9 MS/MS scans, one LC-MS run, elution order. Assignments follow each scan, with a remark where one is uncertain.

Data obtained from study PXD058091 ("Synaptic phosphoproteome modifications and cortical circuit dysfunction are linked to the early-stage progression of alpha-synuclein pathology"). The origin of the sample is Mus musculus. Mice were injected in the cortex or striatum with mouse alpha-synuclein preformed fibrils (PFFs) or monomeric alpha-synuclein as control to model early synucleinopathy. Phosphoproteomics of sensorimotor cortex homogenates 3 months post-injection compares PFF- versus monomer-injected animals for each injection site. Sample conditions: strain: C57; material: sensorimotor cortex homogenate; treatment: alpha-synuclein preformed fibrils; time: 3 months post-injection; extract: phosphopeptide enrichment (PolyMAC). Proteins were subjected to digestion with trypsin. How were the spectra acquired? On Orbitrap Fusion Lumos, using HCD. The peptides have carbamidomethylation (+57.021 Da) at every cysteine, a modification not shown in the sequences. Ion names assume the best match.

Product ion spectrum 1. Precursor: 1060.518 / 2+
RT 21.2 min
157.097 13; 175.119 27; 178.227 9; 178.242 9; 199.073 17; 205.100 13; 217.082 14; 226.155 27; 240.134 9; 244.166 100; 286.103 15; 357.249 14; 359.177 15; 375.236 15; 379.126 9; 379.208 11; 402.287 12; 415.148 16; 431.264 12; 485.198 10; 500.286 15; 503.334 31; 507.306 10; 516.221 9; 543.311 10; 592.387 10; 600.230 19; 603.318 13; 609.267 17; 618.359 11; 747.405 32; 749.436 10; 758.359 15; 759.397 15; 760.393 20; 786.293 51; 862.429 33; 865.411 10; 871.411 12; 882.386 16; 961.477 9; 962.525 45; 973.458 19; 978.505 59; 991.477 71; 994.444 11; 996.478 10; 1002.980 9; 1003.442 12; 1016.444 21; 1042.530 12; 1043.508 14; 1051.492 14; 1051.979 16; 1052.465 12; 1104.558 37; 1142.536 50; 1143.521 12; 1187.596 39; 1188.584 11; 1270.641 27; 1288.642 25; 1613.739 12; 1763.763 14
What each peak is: 226.16 y2-H2O, 244.17 y2, 357.25 y3, 379.21 internal QHL, 485.20 internal PGSNE, 507.31 b4, 543.31 y5, 600.23 internal PGSNED, 749.44 b6, 882.39 b16++, 961.48 b8-NH3, 978.51 b8, 1051.49 prec-H2O++, 1142.54 y11, 1613.74 y15, 1763.76 b16
Proposed peptide: IKQHLENDPGSNEDADIPK, highly likely, 90%
Chemical formula: C89H142N26O34 | Matched intensity: 30% | From protein: Thioredoxin-like protein 1 (Txnl1, Q8CDN6) | Protein positions: 103-121 | Order not shown by the fragments: I1-H4, L5-E6, N7-D8, P9-D14, A15-D16, P18-K19

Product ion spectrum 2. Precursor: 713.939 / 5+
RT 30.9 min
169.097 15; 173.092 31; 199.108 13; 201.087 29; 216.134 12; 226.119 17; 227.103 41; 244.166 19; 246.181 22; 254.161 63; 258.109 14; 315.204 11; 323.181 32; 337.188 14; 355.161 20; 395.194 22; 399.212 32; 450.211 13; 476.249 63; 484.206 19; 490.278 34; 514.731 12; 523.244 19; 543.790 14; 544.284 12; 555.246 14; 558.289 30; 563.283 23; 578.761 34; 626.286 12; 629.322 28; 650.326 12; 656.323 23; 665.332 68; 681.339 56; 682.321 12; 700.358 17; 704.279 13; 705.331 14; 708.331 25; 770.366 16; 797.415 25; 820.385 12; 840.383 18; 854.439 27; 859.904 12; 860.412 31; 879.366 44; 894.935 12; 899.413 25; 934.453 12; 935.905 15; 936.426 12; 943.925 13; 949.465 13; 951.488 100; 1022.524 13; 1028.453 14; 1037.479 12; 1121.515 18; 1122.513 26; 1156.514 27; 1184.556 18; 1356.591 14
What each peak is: 173.09 a2, 201.09 b2, 226.12 internal APG, 244.17 y2, 258.11 internal EGA, 315.20 y3, 337.19 internal PAPA, 355.16 internal EQP, 395.19 internal PEPA, 399.21 y9++, 450.21 b9++, 476.25 y11++, 484.21 internal EEQP, 558.29 y6, 563.28 internal PEPAPA, 629.32 y7, 700.36 y8, 797.42 y9, 840.38 b16++, 854.44 y10, 899.41 b9, 934.45 y11-NH3, 951.49 y11, 1022.52 y12, 1122.51 y35+++, 1356.59 b13
Proposed peptide: AEPEKSEGAAEEQPEPAPAPEQEAAAPGPAAGGEAPK, highly likely, 85%
Chemical formula: C151H233N41O59 | Matched intensity: 44% | From protein: Brain acid soluble protein 1 (Basp1, Q91XV3) | Protein positions: 87-123 | Order not shown by the fragments: A1-E2, P3-A9, A10-Q13, P14-P16, A17-A25, G32-E34, P36-K37

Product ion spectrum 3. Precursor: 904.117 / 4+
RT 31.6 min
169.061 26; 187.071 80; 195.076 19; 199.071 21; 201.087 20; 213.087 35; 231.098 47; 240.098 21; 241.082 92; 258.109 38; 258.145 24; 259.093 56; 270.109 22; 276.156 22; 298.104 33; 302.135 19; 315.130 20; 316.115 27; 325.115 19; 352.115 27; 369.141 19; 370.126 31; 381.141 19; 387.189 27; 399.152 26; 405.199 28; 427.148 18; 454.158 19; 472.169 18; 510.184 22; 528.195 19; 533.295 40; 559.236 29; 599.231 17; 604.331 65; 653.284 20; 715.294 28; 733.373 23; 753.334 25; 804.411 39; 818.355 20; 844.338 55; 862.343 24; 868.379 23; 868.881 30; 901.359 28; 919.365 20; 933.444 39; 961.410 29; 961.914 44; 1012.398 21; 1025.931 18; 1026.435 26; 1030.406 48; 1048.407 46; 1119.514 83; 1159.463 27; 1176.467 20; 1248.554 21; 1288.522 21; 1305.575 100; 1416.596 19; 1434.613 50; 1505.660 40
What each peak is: 169.06 b2-H2O, 187.07 b2, 201.09 internal EA, 213.09 internal ET-H2O, 231.10 internal ET, 240.10 internal EQ-H2O, 241.08 internal EE-H2O, 258.11 internal EQ, 258.15 y2-H2O, 259.09 internal EE, 276.16 y2, 298.10 internal EGE-H2O, 302.14 internal TEA, 315.13 internal GEQ, 316.12 internal EGE, 387.19 y3-H2O, 405.20 y3, 472.17 b5-H2O, 533.30 y4, 604.33 y5, 715.29 b7-H2O, 733.37 y6, 753.33 y14++, 804.41 y7, 844.34 b8-H2O, 862.34 b8, 868.38 y16++, 868.88 y16++ isotope, 901.36 b9-H2O, 919.37 b9, 933.44 y8, 961.41 y18++, 961.91 y18++ isotope, 1025.93 y19++, 1026.44 y19++ isotope, 1030.41 b10-H2O, 1048.41 b10, 1119.51 y10, 1176.47 b11, 1248.55 y11, 1305.58 y12, 1434.61 y13, 1505.66 y14
Proposed peptide: EGSSEKDEGEQEEEEGETEAEGEGEEAEAKEEK, almost certain, 99%
Chemical formula: C141H217N37O74 | Matched intensity: 78% | From protein: Neurofilament medium polypeptide (Nefm, P08553) | Protein positions: 548-580 | Order not shown by the fragments: E1-G2, S3-E8, G16-E17, T18-E19, G24-E25, E32-K33

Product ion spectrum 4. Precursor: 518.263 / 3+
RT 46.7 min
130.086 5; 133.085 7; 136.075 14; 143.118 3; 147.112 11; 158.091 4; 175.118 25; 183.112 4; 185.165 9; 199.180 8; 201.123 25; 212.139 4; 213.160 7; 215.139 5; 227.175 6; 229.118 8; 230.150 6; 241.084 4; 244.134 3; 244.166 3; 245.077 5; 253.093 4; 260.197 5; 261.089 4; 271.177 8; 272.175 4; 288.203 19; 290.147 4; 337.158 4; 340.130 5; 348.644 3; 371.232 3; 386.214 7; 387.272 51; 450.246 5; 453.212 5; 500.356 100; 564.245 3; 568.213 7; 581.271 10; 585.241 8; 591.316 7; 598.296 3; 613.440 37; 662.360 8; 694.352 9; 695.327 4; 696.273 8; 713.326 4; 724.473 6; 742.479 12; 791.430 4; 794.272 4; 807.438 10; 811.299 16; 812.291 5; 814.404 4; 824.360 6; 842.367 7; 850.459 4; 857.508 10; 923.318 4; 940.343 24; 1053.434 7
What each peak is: 158.09 y1-NH3, 175.12 y1, 185.17 internal LV-CO, 199.18 internal IL-CO, 212.14 b2-H2O, 213.16 internal LV, 227.18 internal IL, 230.15 b2, 245.08 internal DE, 271.18 y2-NH3, 288.20 y2, 340.13 b6-NH3++, 386.21 y10+++, 387.27 y3, 500.36 y4, 568.21 b5, 598.30 b6-H3PO4, 613.44 y5, 696.27 b6, 713.33 b7-H3PO4, 724.47 y6-H2O, 742.48 y6, 794.27 b7-NH3, 811.30 b7, 842.37 b8-H3PO4, 857.51 y7, 923.32 b8-NH3, 940.34 b8, 1053.43 b9
Proposed peptide: KTS[Phospho]GNQDEILVIR, highly likely, 90% or KT[Phospho]SGNQDEILVIR, less likely, 10%
The fragments leave the site open.
Chemical formula: C62H110N19O25P | Matched intensity: 66% | From protein: Dynamin-1 (Dnm1, P39053) | Protein positions: 510-522 | Order not shown by the fragments: K1-T2, G4-N5

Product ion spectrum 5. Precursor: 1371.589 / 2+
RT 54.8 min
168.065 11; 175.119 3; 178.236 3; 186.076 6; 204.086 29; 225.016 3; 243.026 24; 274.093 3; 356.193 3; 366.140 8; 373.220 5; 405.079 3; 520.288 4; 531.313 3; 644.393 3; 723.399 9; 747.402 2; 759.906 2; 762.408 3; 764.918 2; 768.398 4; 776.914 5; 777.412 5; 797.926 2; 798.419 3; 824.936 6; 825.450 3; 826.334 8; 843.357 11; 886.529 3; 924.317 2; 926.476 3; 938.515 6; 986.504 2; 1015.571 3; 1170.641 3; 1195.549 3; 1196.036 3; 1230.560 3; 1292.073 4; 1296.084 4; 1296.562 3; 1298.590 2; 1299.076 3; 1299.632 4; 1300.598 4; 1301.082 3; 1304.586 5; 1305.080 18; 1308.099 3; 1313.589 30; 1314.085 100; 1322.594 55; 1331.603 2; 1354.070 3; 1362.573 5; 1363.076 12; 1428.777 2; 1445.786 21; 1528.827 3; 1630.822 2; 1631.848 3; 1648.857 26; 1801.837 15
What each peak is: 175.12 y1, 356.19 y3-NH3, 373.22 y3, 520.29 y4, 843.36 b8-H3PO4, 924.32 b8-NH3, 938.52 y8, 1195.55 y22++, 1322.59 prec-H3PO4++, 1362.57 prec-H2O++, 1363.08 prec-NH3++, 1801.84 y17
Proposed peptide: QGS[Phospho]RESTDGSTNSNSSEGTFIFPTR, more likely than not, 70% or QGSRES[Phospho]TDGSTNSNSSEGTFIFPTR, less likely, 15%
The fragments leave the site open.
From protein: Regulating synaptic membrane exocytosis protein 3 (Rims3, Q80U57) | Protein positions: 102-126

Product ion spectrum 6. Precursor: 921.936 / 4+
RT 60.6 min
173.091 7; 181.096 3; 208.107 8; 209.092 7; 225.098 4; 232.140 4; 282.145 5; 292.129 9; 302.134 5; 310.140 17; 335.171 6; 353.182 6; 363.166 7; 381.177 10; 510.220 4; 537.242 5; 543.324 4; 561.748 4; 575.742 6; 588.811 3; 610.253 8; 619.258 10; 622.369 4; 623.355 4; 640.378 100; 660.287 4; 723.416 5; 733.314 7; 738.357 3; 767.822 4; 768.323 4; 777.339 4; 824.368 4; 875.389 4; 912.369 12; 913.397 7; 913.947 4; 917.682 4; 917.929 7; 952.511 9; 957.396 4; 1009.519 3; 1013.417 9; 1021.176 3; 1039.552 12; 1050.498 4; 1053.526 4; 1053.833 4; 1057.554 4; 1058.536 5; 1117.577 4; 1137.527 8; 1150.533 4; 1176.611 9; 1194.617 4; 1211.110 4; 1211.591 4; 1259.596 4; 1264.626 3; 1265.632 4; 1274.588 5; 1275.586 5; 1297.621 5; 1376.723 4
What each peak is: 173.09 internal TA, 208.11 b2-H2O, 209.09 b2-NH3, 225.10 internal HS, 232.14 y2, 302.13 internal TAE, 310.14 b3-NH3, 381.18 b4-NH3, 510.22 b5-NH3, 543.32 y5, 575.74 b12-H2O++, 588.81 y12-H3PO4++, 619.26 b13-H2O++, 622.37 y6-H2O, 623.36 y6-NH3, 640.38 y6, 723.42 y7-H3PO4, 733.31 b15-H2O++, 912.37 b10-H2O, 917.68 prec-NH3++++, 917.93 prec-NH3++++ isotope, 1013.42 b11-H2O, 1039.55 y11-H3PO4, 1050.50 y10, 1137.53 y11, 1176.61 y12-H3PO4, 1274.59 y12, 1275.59 y12 isotope, 1376.72 y14-H3PO4
Proposed peptide: QPTAEGSGSDTHSVESLTAQNLSLHSGTAT[Phospho]PPLTGR, about even, 50% or QPTAEGSGSDTHSVESLTAQNLSLHSGT[Phospho]ATPPLTGR, less likely, 5%
The fragments leave the site open.

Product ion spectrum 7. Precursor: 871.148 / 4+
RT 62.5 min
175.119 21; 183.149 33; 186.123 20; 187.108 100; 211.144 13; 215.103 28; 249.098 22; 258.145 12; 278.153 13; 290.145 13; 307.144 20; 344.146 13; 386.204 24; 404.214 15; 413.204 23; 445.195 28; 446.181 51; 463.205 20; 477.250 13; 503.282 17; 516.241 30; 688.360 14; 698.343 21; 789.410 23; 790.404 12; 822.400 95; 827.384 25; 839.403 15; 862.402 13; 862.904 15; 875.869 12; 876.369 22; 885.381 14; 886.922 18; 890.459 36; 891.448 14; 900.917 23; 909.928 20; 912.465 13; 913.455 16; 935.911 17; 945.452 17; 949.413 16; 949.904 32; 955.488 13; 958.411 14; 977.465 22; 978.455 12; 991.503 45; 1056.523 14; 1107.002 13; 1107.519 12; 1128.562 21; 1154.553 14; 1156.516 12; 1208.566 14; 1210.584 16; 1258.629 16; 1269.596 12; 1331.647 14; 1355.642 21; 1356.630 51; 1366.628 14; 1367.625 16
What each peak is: 249.10 b2-NH3, 258.15 y2-NH3, 386.20 y3-H2O, 404.21 y3, 413.20 internal PISD, 463.21 b5-H3PO4, 503.28 y4, 688.36 y6, 789.41 y7, 875.87 b17-H2O++, 876.37 b17-NH3++, 890.46 y8, 949.41 b18-H2O++, 949.90 b18-NH3++, 958.41 b18++, 991.50 y9, 1107.00 b21++, 1269.60 y11, 1355.64 y25-NH3++, 1356.63 y12
Proposed peptide: QHAGS[Phospho]PPTDMRPAPTSGFPISDYTTTNAVEQK, highly likely, 85%
Chemical formula: C146H226N41O54PS | Matched intensity: 32% | From protein: Multiple PDZ domain protein (Mpdz, Q8VBX6) | Protein positions: 904-935 | Order not shown by the fragments: Q1-F18, P19-I20, D22-Y23, N27-A28, E30-K32

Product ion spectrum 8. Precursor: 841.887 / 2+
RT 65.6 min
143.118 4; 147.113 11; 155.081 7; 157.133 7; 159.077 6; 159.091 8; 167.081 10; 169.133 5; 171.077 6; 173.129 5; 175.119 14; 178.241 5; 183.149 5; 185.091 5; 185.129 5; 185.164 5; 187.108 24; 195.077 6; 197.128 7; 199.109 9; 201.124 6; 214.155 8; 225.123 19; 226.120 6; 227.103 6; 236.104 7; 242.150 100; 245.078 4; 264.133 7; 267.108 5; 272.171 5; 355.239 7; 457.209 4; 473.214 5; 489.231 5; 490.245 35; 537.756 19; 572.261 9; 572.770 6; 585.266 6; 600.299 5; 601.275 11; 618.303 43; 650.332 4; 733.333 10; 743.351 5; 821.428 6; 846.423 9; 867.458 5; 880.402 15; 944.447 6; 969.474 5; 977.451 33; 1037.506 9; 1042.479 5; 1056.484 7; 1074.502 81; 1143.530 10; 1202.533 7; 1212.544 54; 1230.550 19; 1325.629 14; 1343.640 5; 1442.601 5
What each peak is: 173.13 internal IS-CO, 175.12 y1, 201.12 internal IS, 214.16 a2, 225.12 b2-NH3, 226.12 internal QP, 242.15 b2, 355.24 b3, 457.21 internal PPFD, 473.21 y4-NH3, 489.23 y8++, 490.25 y4, 537.76 y9++, 572.26 y10-H3PO4++, 585.27 internal PPFDQ, 600.30 y5-H2O, 601.28 y5-NH3, 618.30 y5, 733.33 y6, 880.40 y7, 977.45 y8, 1056.48 y9-H2O, 1074.50 y9, 1143.53 y10-H3PO4, 1230.55 y11-H3PO4, 1343.64 y12-H3PO4
Proposed peptide: LQISS[Phospho]PPFDQPMSR, highly likely, 95%
Chemical formula: C70H112N19O25PS | Matched intensity: 61% | From protein: Cyclin-dependent kinase 17 (Cdk17, Q8K0D0) | Protein positions: 161-174 | Order not shown by the fragments: L1-Q2, S4-S5, P11-S13

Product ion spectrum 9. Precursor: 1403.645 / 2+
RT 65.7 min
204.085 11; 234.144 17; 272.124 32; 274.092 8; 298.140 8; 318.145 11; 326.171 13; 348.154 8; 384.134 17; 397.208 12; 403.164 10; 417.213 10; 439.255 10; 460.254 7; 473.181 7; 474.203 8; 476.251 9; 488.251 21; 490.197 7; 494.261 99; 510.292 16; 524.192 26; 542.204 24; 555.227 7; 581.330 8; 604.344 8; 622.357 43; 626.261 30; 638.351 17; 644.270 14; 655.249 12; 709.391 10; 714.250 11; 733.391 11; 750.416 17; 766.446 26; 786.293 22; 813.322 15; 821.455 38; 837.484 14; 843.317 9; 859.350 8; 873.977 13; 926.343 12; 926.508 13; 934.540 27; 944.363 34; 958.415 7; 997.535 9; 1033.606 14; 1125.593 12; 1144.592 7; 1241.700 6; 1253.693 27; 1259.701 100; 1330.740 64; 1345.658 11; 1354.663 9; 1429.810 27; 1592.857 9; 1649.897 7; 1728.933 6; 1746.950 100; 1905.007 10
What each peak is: 234.14 y2, 272.12 b3, 298.14 internal APE, 318.15 internal PGY, 326.17 internal PEV, 348.15 internal PYS, 397.21 y3, 403.16 b4, 417.21 internal PGYV, 439.26 internal PEVL, 476.25 y4-H2O, 488.25 internal PGYVA, 490.20 b5, 494.26 y4, 510.29 internal PEVLA, 604.34 y5-H2O, 622.36 y5, 638.35 internal PEVLAQ, 644.27 b7-H3PO4, 733.39 y6-NH3, 750.42 y6, 821.46 y7, 873.98 y16++, 934.54 y8, 1033.61 y9, 1241.70 y11-H2O, 1259.70 y11, 1330.74 y12, 1354.66 prec-H3PO4++, 1429.81 y13, 1592.86 y14, 1649.90 y15, 1728.93 y16-H2O, 1746.95 y16, 1905.01 y18
Proposed peptide: GDVMST[Phospho]ACGTPGYVAPEVLAQKPYSK, more likely than not, 65% or GDVMSTACGT[Phospho]PGYVAPEVLAQKPYSK, less likely, 30% or GDVMS[Phospho]TACGTPGYVAPEVLAQKPYSK, less likely, 5%
The fragments leave the site open.
From protein: Calcium/calmodulin-dependent protein kinase type 1D (Camk1d, Q8BW96) | Protein positions: 175-200